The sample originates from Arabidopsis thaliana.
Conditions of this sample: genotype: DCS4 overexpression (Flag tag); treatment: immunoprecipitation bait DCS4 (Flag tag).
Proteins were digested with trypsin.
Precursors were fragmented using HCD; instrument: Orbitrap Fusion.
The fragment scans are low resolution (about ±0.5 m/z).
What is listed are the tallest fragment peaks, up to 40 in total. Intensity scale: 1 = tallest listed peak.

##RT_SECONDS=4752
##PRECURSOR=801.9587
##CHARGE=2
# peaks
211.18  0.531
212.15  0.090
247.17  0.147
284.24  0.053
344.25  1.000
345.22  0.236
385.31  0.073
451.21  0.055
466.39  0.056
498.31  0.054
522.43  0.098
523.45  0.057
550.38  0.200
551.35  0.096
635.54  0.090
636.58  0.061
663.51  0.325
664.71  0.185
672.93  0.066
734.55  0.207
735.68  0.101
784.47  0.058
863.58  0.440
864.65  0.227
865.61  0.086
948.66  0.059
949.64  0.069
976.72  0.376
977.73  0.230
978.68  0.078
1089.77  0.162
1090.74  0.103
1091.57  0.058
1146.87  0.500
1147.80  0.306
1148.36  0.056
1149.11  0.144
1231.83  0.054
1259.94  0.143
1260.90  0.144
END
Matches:
#1 VEIAHIAELIGLPLD, probability 0.99
PTMs: none
Monoisotopic mass: 1601.9029 Da
Mass error: -0.0 ppm
Bonds covered: 9 of 14
Cleavage: one end was not made by the enzyme
Order not fixed by the main ion series: V1-H5, L14-D15
Ion assignments: b_2-H2O 211.18 | y_2 247.17 | y_3 344.25 | a_4 385.31 | a_5 522.43 | b_5 550.38 | b_5 iso1 551.35 | a_6 635.54 | b_6 663.51 | b_7 734.55 | b_7 iso1 735.68 | b_8 863.58 | b_8 iso1 864.65 | a_9 948.66 | b_9 976.72 | b_9 iso1 977.73 | b_10 1089.77 | b_10 iso1 1090.74 | b_11 1146.87 | b_11 iso1 1147.80 | a_12 1231.83 | b_12 1259.94